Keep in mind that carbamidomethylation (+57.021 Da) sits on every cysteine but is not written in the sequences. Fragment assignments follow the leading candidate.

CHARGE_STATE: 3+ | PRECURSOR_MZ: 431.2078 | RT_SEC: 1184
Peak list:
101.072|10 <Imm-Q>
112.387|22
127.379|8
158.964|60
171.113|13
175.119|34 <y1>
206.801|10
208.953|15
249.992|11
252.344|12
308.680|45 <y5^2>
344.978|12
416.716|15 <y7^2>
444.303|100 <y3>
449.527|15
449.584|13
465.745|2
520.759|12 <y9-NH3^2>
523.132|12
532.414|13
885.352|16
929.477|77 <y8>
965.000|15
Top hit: M(ox)SQPTDGDIRR
Confidence: near certain, 99%
Chemical formula: C50H86N18O20S | Calculated monoisotopic mass: 1290.5986 Da | Explained intensity: 54% | Protein: Basic membrane protein (TPE_2259, S6A1J5) | Precursor neutral mass: 1290.602 Da | Residues the ladder does not order: M1-Q3, T5-D6, G7-D8, I9-R10

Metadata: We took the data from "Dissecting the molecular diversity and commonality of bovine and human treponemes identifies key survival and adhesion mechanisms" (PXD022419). Sample conditions: organism: Treponema pedis; material: cell pellet. Proteolytic enzyme: trypsin. Measurements were performed with Q Exactive as the instrument.